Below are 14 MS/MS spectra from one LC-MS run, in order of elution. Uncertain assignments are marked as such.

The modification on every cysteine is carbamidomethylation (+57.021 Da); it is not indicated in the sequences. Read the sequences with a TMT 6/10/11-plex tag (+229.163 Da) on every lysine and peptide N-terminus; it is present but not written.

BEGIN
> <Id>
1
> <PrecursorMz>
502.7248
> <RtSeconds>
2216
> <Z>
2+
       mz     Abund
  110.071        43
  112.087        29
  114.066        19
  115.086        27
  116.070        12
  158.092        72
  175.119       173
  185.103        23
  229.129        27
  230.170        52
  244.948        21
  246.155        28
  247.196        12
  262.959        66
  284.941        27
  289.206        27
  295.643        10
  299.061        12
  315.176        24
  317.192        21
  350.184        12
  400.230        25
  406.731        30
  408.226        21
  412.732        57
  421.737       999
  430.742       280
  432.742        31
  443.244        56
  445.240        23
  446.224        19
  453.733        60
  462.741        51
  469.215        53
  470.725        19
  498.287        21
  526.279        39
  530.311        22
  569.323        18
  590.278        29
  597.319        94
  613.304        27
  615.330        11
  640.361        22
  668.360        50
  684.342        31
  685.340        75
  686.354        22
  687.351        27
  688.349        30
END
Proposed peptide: S(+79.97)GSM(+15.99)AAR (confidence 90%); SGS(+79.97)M(+15.99)AAR (confidence 10%)
The doubt is over which residue is modified.
Modified residues: phosphorylation on S1 and oxidation on M4; Formula: C33[13C]4H67N11[15N]O16PS; Calculated mass: 1003.4361 Da; Precursor error: -1.0 ppm; Share of listed intensity explained: 20%; Order taken from the database: S1-M4
Fragment annotation (best match): 112.09 (Imm-R-17) | 158.09 (y1-17) | 175.12 (y1) | 229.13 (y2-17) | 230.17 (intact tag) | 246.16 (y2) | 295.64 (y6-18^2+) | 317.19 (y3) | 400.23 (y4-64) | 443.24 (b3-98) | 453.73 (prec-98^2+) | 470.73 (prec-64^2+) | 590.28 (b4-98)

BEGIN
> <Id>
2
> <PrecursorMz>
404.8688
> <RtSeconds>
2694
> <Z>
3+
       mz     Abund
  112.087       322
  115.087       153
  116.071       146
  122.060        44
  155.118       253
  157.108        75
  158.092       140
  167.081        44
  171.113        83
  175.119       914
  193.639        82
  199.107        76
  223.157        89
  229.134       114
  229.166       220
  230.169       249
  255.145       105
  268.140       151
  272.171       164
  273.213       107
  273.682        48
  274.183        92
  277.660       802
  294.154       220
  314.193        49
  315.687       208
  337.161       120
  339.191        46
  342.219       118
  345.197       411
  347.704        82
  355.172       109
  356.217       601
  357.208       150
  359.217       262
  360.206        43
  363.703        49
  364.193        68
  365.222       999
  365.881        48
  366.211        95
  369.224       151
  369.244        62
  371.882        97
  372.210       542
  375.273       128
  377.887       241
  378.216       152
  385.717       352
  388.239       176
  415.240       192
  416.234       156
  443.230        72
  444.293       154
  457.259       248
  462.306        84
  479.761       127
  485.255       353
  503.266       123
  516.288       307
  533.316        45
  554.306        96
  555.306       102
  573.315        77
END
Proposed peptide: DAS(+79.97)PTTRR (confidence 99%)
Modified residues: phosphorylation on S3; Formula: C43[13C]4H83N15[15N]O19P; Calculated mass: 1211.5863 Da; Precursor error: -1.4 ppm; Share of listed intensity explained: 37%; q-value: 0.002; Order taken from the database: T5-R7
Fragment annotation: 112.09 (Imm-R-17) | 157.11 (y1-18) | 158.09 (y1-17) | 175.12 (y1) | 230.17 (intact tag) | 314.19 (y2-17) | 315.69 (y5^2+) | 345.20 (b1) | 372.21 (prec-98^3+) | 385.72 (y7-98^2+) | 388.24 (a2) | 415.24 (y3-17) | 416.23 (b2) | 485.26 (b3-98) | 516.29 (y4-17) | 533.32 (y4)

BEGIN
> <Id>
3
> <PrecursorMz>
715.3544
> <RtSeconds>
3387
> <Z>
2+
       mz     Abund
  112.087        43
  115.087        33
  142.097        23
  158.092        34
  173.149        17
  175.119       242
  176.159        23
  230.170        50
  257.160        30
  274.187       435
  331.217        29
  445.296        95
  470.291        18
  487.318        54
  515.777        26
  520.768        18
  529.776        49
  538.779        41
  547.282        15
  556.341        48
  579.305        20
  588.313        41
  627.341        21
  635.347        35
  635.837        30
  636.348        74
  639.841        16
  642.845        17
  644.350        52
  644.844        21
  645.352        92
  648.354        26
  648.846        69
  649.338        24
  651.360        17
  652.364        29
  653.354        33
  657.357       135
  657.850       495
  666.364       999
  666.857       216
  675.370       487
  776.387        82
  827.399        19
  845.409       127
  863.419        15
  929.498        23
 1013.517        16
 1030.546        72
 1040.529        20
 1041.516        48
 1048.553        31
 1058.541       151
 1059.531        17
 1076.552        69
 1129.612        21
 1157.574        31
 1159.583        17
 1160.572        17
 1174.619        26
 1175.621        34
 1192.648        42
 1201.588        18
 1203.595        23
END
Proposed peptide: TRS(+79.97)TGASGEVR (confidence 98%)
Modified residues: phosphorylation on S3; Formula: C51[13C]4H98N18[15N]O23P; Calculated mass: 1428.6925 Da; Precursor error: +1.2 ppm; Share of listed intensity explained: 47%; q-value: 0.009; Order taken from the database: T4-A6, S7-E9
Fragment annotation: 112.09 (Imm-R-17) | 158.09 (y1-17) | 175.12 (y1) | 230.17 (intact tag) | 257.16 (y2-17) | 274.19 (y2) | 331.22 (b1) | 470.29 (b2-17) | 487.32 (b2) | 529.78 (b9-98^2+) | 547.28 (y5) | 556.34 (b3-98) | 579.31 (b10-98^2+) | 666.36 (prec-98^2+) | 776.39 (y8) | 845.41 (y9-98) | 929.50 (b8-98) | 1058.54 (b9-98)

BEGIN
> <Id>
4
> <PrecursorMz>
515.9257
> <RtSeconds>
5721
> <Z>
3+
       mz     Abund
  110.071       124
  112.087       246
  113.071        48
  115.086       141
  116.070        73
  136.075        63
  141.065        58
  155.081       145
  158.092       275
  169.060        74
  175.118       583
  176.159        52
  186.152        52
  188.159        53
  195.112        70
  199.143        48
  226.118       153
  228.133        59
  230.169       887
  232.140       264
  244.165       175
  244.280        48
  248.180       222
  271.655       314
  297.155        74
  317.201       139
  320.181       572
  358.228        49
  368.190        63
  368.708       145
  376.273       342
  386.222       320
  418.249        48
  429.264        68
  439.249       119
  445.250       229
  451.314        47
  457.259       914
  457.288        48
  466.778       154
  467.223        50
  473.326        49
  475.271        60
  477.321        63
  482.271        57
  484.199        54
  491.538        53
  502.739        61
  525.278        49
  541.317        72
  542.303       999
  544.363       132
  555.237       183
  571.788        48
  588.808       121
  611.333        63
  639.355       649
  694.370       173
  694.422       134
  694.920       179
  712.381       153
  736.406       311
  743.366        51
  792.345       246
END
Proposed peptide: SS(+79.97)APGTPPPGAAAR (confidence 95%)
Modified residues: phosphorylation on S2; Formula: C60[13C]4H106N18[15N]O23P; Calculated mass: 1544.7551 Da; Precursor error: +0.1 ppm; Share of listed intensity explained: 68%; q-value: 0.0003; Order taken from the database: P4-T6, G10-A13
Fragment annotation: 112.09 (Imm-R-17) | 155.08 (int. PG) | 158.09 (y1-17) | 175.12 (y1) | 195.11 (int. PP) | 226.12 (int. APG) | 230.17 (intact tag) | 271.66 (y6^2+) | 297.16 (int. PGAA) | 317.20 (b1) | 320.18 (y7^2+) | 368.19 (int. PGAAA) | 368.71 (y8^2+) | 386.22 (b2-98) | 445.25 (y5) | 457.26 (b3-98) | 484.20 (b2) | 525.28 (y6-17) | 542.30 (y6) | 555.24 (b3) | 611.33 (b5-98) | 639.36 (y7) | 712.38 (b6-98) | 736.41 (y8) | 792.35 (b6-18)

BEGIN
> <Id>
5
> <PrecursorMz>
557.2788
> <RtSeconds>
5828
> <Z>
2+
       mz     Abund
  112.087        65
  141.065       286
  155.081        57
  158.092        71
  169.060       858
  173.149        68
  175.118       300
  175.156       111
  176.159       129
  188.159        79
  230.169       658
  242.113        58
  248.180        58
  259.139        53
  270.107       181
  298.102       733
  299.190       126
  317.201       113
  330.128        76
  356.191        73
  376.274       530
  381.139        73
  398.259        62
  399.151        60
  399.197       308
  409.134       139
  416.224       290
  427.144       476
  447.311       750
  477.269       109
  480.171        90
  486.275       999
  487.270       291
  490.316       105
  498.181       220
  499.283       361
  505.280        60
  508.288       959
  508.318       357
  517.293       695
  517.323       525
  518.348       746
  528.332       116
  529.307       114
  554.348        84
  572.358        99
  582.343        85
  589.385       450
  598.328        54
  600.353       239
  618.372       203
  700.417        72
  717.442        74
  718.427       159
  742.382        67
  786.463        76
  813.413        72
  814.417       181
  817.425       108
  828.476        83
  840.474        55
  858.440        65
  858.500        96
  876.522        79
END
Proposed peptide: STS(+79.97)IPGSR (confidence 75%); ST(+79.97)SIPGSR (confidence 15%); S(+79.97)TSIPGSR (confidence 5%)
The doubt is over which residue is modified.
Fragment annotation (best match): 112.09 (Imm-R-17) | 158.09 (y1-17) | 175.12 (y1) | 230.17 (intact tag) | 317.20 (b1) | 399.20 (y4-17) | 416.22 (y4) | 487.27 (b3-98) | 508.29 (prec-98^2+) | 529.31 (y5) | 598.33 (y6-98) | 600.35 (b4-98)

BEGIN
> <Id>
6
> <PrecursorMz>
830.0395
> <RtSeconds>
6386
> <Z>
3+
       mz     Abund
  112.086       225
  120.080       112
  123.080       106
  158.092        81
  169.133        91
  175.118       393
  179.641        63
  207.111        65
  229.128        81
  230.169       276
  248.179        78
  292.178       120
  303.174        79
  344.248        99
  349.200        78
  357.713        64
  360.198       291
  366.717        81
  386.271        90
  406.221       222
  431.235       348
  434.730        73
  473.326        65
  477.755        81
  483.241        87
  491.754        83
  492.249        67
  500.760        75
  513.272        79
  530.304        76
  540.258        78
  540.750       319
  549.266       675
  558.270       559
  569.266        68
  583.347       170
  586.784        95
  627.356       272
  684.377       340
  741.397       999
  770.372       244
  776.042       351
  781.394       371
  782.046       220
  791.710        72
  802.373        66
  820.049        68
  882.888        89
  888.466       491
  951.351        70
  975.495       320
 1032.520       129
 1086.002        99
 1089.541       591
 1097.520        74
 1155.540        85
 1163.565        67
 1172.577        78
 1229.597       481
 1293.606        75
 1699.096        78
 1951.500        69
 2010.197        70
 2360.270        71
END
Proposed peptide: RQS(+79.97)NNGNDGM(+15.99)GGSFGGPVAGGAR (confidence 99%)
Modified residues: phosphorylation on S3 and oxidation on M10; Formula: C93[13C]4H156N34[15N]O38PS; Calculated mass: 2487.0913 Da; Precursor error: +2.1 ppm; Share of listed intensity explained: 64%; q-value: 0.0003; Order taken from the database: Q2-D8, G9-M10, G21-A22
Fragment annotation: 112.09 (Imm-R-17) | 120.08 (Imm-F) | 158.09 (y1-17) | 175.12 (y1) | 229.13 (y2-17) | 230.17 (intact tag) | 292.18 (b3-98^2+) | 303.17 (y3) | 349.20 (b4-98^2+) | 360.20 (y4) | 386.27 (b1) | 406.22 (b5-98^2+) | 431.24 (y5) | 434.73 (b6-98^2+) | 491.75 (b7-98^2+) | 513.27 (y6-17) | 530.30 (y6) | 549.27 (b8-98^2+) | 583.35 (b3-98) | 627.36 (y7) | 684.38 (y8) | 741.40 (y9) | 888.47 (y10) | 975.50 (y11) | 1032.52 (y12) | 1089.54 (y13) | 1097.52 (b8-98) | 1172.58 (y14-64) | 1229.60 (y15-64) | 1293.61 (y15)

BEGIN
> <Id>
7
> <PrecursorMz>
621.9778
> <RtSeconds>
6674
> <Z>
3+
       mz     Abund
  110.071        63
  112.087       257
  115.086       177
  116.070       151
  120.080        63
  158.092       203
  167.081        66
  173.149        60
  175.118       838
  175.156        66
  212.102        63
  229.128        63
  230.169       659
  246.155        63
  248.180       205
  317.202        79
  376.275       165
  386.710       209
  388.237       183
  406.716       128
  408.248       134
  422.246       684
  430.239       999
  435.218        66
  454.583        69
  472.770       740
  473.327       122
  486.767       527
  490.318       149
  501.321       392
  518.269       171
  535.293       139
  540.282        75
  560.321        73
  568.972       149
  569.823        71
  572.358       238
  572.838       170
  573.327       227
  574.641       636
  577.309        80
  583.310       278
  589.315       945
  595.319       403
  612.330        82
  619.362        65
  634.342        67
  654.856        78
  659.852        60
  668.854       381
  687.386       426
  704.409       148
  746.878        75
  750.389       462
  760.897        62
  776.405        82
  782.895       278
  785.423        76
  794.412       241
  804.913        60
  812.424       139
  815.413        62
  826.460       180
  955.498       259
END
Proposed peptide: SALADREPPTS(+79.97)PSAR (confidence 98%)
Modified residues: phosphorylation on S11; Formula: C72[13C]4H128N22[15N]O29P; Calculated mass: 1862.9090 Da; Precursor error: +1.4 ppm; Share of listed intensity explained: 55%; Order taken from the database: P9-T10, P12-S13
Fragment annotation: 112.09 (Imm-R-17) | 158.09 (y1-17) | 175.12 (y1) | 229.13 (y2-17) | 230.17 (intact tag) | 246.16 (y2) | 317.20 (b1) | 388.24 (b2) | 422.25 (b6^2+) | 430.24 (y4) | 473.33 (a3) | 486.77 (b7^2+) | 501.32 (b3) | 535.29 (b8^2+) | 540.28 (y10-98^2+) | 572.36 (b4) | 589.32 (prec-98^3+) | 634.34 (b10^2+) | 668.85 (b11-98^2+) | 687.39 (b5) | 760.90 (b13-98^2+) | 794.41 (y8-98) | 826.46 (b6-17) | 955.50 (b7-17)

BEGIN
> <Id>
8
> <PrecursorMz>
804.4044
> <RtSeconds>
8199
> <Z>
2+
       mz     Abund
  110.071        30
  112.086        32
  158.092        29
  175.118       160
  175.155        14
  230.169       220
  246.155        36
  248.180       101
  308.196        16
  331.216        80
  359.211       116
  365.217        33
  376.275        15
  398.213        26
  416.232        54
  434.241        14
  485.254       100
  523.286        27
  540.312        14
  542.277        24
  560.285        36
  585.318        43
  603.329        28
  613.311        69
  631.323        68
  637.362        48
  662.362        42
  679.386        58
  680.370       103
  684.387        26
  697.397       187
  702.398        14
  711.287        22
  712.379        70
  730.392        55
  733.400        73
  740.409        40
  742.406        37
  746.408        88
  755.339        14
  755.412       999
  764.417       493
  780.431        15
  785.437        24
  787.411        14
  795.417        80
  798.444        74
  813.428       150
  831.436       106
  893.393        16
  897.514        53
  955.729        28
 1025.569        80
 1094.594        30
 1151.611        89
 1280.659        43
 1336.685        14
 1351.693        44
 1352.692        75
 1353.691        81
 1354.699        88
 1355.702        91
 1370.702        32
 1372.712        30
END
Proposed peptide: EGS(+79.97)GAVTPPLGSAR (confidence 99%)
Modified residues: phosphorylation on S3; Formula: C62[13C]4H112N18[15N]O25P; Calculated mass: 1606.7919 Da; Precursor error: +1.5 ppm; Share of listed intensity explained: 59%; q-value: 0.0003; Order taken from the database: G4-A5, P8-S12
Fragment annotation: 112.09 (Imm-R-17) | 158.09 (y1-17) | 175.12 (y1) | 230.17 (intact tag) | 246.16 (y2) | 308.20 (int. PPL) | 331.22 (a1) | 359.21 (b1) | 365.22 (int. PPLG) | 416.23 (b2) | 485.25 (b3-98) | 523.29 (int. PPLGSA) | 542.28 (b4-98) | 613.31 (b5-98) | 679.39 (y7-18) | 680.37 (y7-17) | 697.40 (y7) | 711.29 (b5) | 712.38 (b6-98) | 755.41 (prec-98^2+) | 780.43 (y8-18) | 798.44 (y8) | 813.43 (b7-98) | 893.39 (b7-18) | 897.51 (y9) | 1025.57 (y11) | 1094.59 (y12-98) | 1151.61 (y13-98)

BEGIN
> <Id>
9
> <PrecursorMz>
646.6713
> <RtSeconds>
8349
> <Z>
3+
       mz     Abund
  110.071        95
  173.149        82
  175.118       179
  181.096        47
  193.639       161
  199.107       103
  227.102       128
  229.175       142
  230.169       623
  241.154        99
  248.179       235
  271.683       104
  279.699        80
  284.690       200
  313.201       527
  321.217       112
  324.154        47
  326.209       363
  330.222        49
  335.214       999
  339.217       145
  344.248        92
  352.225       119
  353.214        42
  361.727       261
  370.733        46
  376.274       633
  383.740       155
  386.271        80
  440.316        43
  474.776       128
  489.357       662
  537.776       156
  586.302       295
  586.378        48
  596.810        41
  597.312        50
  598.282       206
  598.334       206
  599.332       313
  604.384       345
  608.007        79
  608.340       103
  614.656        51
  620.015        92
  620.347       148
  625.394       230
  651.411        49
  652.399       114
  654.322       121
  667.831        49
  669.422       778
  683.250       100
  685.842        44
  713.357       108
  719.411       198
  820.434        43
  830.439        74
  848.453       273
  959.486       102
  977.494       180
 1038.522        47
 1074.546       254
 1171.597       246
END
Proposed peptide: RVT(+79.97)TPPEEDDLK (confidence 60%); RVTT(+79.97)PPEEDDLK (confidence 40%)
The doubt is over which residue is modified.
Fragment annotation (best match): 181.10 (int. TP-18) | 193.64 (b1^2+) | 199.11 (int. TP) | 227.10 (int. PE) | 230.17 (intact tag) | 284.69 (b3-98^2+) | 324.15 (int. PPE) | 335.21 (b4-98^2+) | 376.27 (y1) | 383.74 (b5-98^2+) | 386.27 (b1) | 489.36 (y2) | 537.78 (y7^2+) | 586.30 (y8^2+) | 586.38 (y3-18) | 604.38 (y3) | 669.42 (b4-98) | 683.25 (int. PPEEDD) | 719.41 (y4) | 830.44 (y5-18) | 848.45 (y5) | 959.49 (y6-18) | 977.49 (y6) | 1074.55 (y7) | 1171.60 (y8)

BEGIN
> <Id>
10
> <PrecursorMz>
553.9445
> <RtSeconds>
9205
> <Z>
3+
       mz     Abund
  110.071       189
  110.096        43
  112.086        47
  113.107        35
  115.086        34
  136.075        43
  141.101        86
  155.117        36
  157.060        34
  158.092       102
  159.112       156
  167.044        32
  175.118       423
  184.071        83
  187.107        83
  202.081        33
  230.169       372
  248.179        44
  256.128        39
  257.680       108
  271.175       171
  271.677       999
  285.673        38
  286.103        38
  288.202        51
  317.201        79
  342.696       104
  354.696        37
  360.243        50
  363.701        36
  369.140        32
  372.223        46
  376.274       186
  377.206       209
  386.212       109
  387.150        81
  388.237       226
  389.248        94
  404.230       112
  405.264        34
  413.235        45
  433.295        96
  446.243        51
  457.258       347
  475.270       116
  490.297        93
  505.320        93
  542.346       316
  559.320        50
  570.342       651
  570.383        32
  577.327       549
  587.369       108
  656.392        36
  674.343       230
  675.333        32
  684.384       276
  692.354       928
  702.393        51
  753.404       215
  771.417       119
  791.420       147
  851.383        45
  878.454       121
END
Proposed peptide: SAS(+79.97)LNSVDSTTLR (confidence 99%)
Modified residues: phosphorylation on S3; Formula: C62[13C]4H116N18[15N]O28P; Calculated mass: 1658.8079 Da; Precursor error: +2.2 ppm; Share of listed intensity explained: 59%; Order taken from the database: S3-N5
Fragment annotation: 112.09 (Imm-R-17) | 158.09 (y1-17) | 159.11 (int. SV-28) | 175.12 (y1) | 184.07 (int. NS-18) | 187.11 (int. SV) | 202.08 (int. NS) | 230.17 (intact tag) | 271.18 (y2-17) | 288.20 (y2) | 317.20 (b1) | 360.24 (a2) | 372.22 (y3-17) | 388.24 (b2) | 389.25 (y3) | 457.26 (b3-98) | 490.30 (y4) | 559.32 (y5-18) | 570.34 (b4-98) | 577.33 (y5) | 674.34 (y6-18) | 675.33 (y6-17) | 684.38 (b5-98) | 692.35 (y6) | 771.42 (b6-98) | 791.42 (y7) | 851.38 (b6-18) | 878.45 (y8)

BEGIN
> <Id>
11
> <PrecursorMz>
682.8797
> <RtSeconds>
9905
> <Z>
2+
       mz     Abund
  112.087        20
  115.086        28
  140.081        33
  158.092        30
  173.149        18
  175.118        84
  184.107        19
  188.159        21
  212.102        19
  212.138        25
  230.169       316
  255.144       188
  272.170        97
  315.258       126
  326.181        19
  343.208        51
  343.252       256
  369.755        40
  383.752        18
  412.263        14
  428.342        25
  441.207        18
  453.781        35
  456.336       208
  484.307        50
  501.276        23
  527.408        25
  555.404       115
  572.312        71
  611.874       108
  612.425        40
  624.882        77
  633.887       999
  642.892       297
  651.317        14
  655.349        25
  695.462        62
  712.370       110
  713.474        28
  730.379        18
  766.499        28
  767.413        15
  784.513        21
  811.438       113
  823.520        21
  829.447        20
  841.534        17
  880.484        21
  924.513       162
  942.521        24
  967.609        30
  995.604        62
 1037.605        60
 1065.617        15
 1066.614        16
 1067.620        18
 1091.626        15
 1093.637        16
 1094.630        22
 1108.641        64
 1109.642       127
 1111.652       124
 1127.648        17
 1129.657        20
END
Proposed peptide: LLVGT(+79.97)AGTAPR (confidence 99%)
Modified residues: phosphorylation on T5; Formula: C54[13C]4H103N15[15N]O19P; Calculated mass: 1363.7428 Da; Precursor error: +1.5 ppm; Share of listed intensity explained: 68%; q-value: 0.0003; Order taken from the database: G7-T8
Fragment annotation: 112.09 (Imm-R-17) | 158.09 (y1-17) | 175.12 (y1) | 230.17 (intact tag) | 255.14 (y2-17) | 272.17 (y2) | 315.26 (a1) | 326.18 (y3-17) | 343.21 (y3) | 343.25 (b1) | 428.34 (a2) | 456.34 (b2) | 501.28 (y5) | 527.41 (a3) | 555.40 (b3) | 572.31 (y6) | 612.43 (b4) | 633.89 (prec-98^2+) | 655.35 (y7-98) | 695.46 (b5-98) | 712.37 (y8-98) | 766.50 (b6-98) | 811.44 (y9-98) | 823.52 (b7-98) | 924.51 (y10-98) | 995.60 (b9-98)

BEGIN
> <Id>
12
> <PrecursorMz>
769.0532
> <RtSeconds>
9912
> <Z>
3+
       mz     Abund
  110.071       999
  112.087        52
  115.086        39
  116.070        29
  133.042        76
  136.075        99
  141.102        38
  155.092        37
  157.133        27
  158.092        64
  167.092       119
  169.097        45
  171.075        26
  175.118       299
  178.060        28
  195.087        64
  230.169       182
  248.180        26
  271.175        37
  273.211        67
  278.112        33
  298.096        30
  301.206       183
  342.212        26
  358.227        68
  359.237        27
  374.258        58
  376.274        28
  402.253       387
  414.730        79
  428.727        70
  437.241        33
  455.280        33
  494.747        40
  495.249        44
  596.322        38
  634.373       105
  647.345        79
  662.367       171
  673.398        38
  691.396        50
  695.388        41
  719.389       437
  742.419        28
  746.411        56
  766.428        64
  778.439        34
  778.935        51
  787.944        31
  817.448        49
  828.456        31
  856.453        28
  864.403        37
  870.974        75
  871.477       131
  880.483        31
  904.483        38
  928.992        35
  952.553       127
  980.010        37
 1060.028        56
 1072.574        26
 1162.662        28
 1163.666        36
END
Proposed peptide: APS(+79.97)EVAPASGGPASAVGSAAVSR (confidence 90%)
Modified residues: phosphorylation on S3; Formula: C91[13C]4H159N27[15N]O36P; Calculated mass: 2304.1314 Da; Precursor error: +2.8 ppm; Share of listed intensity explained: 23%; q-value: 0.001; Order taken from the database: P2-A6, P7-G11, P12-A13, G17-S22
Fragment annotation: 112.09 (Imm-R-17) | 158.09 (y1-17) | 175.12 (y1) | 230.17 (intact tag) | 273.21 (a1) | 301.21 (b1) | 596.32 (b4-98) | 647.35 (y7) | 695.39 (b5-98) | 746.41 (y8) | 766.43 (b6-98) | 817.45 (y9) | 864.40 (b6) | 904.48 (y10) | 1072.57 (y12)

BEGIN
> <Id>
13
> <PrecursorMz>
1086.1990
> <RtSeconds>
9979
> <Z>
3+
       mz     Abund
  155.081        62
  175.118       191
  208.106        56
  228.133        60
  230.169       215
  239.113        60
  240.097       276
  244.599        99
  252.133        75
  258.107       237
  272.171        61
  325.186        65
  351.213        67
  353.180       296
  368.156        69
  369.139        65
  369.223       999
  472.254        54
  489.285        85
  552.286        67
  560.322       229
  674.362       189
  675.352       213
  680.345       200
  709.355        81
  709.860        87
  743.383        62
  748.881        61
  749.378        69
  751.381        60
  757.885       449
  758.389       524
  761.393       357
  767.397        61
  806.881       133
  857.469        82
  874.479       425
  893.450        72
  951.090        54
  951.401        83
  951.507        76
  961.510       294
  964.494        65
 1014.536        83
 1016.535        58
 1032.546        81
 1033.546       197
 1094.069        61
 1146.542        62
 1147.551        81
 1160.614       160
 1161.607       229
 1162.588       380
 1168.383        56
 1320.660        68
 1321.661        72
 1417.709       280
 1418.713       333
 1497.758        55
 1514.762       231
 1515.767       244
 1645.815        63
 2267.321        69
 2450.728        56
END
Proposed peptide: TSAANSLSAQQEVQPPGTPTAAAAGAGGS(+79.97)PPR (confidence 99%)
Modified residues: phosphorylation on S29; Formula: C130[13C]4H220N40[15N]O51P; Calculated mass: 3255.5724 Da; Precursor error: +0.8 ppm; Share of listed intensity explained: 79%; Order taken from the database: T1-A3, Q11-E12, V13-Q14, P15-S29
Fragment annotation: 155.08 (int. PG) | 175.12 (y1) | 228.13 (int. VQ) | 230.17 (intact tag) | 240.10 (int. QE-18) | 252.13 (int. PPG) | 258.11 (int. QE) | 272.17 (y2) | 325.19 (int. VQP) | 351.21 (y3-18) | 353.18 (int. PPGT) | 369.22 (y3) | 489.29 (b3) | 552.29 (y6-98) | 560.32 (b4) | 674.36 (b5) | 680.35 (y8-98) | 709.36 (y17-98^2+) | 709.86 (y17-98^2+ isotope) | 743.38 (b6-18) | 751.38 (y9-98) | 757.89 (y18-98^2+) | 758.39 (y18-98^2+ isotope) | 761.39 (b6) | 806.88 (y18^2+) | 874.48 (b7) | 893.45 (y11-98) | 961.51 (b8) | 964.49 (y12-98) | 1014.54 (b9-18) | 1032.55 (b9) | 1160.61 (b10) | 1162.59 (y14-98) | 1320.66 (y16-98) | 1321.66 (y16-98 isotope) | 1417.71 (b12) | 1418.71 (b12 isotope) | 1514.76 (y18-98) | 1515.77 (y18-98 isotope)

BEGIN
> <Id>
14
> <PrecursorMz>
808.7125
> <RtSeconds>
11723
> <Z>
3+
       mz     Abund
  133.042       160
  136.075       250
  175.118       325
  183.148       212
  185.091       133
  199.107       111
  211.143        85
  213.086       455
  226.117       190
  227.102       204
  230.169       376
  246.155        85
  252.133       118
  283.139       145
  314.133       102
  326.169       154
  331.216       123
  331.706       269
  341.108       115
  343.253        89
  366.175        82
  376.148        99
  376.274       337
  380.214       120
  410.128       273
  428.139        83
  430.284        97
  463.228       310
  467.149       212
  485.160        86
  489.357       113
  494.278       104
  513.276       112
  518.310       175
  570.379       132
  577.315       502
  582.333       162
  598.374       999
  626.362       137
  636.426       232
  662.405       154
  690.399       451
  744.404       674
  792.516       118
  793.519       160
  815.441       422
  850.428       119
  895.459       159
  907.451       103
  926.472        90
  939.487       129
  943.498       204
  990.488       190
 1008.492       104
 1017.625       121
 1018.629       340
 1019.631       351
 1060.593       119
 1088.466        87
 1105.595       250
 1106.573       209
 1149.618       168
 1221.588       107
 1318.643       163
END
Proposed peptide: TYT(+79.97)ICGTPDYQAPEVIMR (confidence 99%)
Modified residues: phosphorylation on T3; Formula: C100[13C]4H164N24[15N]O35PS2; Calculated mass: 2423.1105 Da; Precursor error: +2.1 ppm; Share of listed intensity explained: 37%; Order taken from the database: T3-T7, D9-Y10, P13-E14, V15-M17
Fragment annotation: 133.04 (Imm-C(cam)) | 136.08 (Imm-Y) | 175.12 (y1) | 230.17 (intact tag) | 314.13 (int. TPD) | 326.17 (int. PEV) | 331.22 (b1) | 376.15 (int. PDY) | 494.28 (b2) | 518.31 (y4) | 577.32 (b3-98) | 690.40 (b4-98) | 744.40 (y6) | 815.44 (y7) | 850.43 (b5-98) | 907.45 (b6-98) | 926.47 (y8-17) | 943.50 (y8) | 1008.49 (b7-98) | 1088.47 (b7-18) | 1221.59 (y10) | 1318.64 (y11)

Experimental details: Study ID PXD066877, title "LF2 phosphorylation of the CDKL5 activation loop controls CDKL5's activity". In terms of species, the sample is from Chlamydomonas reinhardtii. Recorded for this sample: method: TMT 6-plex, Q Exactive Plus. The proteins underwent trypsin digestion. Acquired with HCD fragmentation.